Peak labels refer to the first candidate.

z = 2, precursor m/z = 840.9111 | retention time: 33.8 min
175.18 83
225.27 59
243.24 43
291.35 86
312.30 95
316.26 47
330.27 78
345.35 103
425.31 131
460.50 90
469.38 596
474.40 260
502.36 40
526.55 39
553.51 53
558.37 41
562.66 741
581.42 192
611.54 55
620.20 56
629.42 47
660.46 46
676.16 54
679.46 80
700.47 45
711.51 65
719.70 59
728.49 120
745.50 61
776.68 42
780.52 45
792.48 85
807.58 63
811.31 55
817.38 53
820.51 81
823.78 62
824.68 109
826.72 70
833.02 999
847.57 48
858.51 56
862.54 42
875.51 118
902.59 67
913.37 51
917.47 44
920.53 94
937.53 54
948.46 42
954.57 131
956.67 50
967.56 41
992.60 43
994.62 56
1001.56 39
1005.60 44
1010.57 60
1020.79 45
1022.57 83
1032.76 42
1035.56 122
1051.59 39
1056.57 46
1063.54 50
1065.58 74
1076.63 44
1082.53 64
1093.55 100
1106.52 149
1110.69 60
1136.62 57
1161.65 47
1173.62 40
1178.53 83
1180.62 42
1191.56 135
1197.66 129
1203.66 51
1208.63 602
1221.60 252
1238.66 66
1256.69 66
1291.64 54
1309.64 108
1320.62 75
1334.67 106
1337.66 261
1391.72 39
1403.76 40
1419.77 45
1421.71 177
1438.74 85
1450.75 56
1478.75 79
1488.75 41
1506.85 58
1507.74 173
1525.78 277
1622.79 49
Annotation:
y9++: 562.66
y7++: 469.38
y10-NH3+: 1221.60
y4+: 581.42
y12-NH3+: 1421.71
y9-NH3+: 1106.52
y3+ or b4-H2O+: 425.31
y8-NH3+: 1035.56
y11-NH3+: 1334.67
b3-H2O+: 312.30
y7-NH3+: 920.53
y7-H2O++: 460.50
y12+: 1438.74
y6-NH3+: 792.48
y1+: 175.18
a13+: 1478.75
b3+: 330.27
b11+: 1256.69
b10-H2O+: 1082.53
b2-H2O+: 225.27
b13+: 1506.85
y7+: 937.53
b6+: 629.42
b12+: 1419.77
b2+: 243.24
b13-H2O+: 1488.75
b5+: 558.37
b9-H2O+: 967.56
a12+: 1391.72
Candidate sequences:
- (ac)-SLSLDADQLDRYSR (99%)
Mods: acetylation on the N-terminus; Molecular formula: C70H113N21O27; Calculated mass: 1679.8115 Da; Precursor mass error: -2.3 ppm; Matched intensity: 36%; Cleavages seen: 9 of 13; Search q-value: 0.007; Measured neutral mass: 1679.808 Da; Stretches of unproven order: S1-L2, L4-D5, Q8-D10

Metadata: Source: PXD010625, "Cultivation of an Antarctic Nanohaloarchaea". Recorded for this sample: run type: fraction series; organism: Candidatus Nanohaloarchaeum antarcticus with Halorubrum lacusprofundi (enrichment co-culture); material: cells (whole cell protein extract); extract: SDS-PAGE gel slice, in-gel trypsin digest; fraction: gel slice below 52 kDa. Cleavage enzyme: trypsin. Acquired on Orbitrap Fusion Lumos. Fragment tolerance: 0.5 m/z.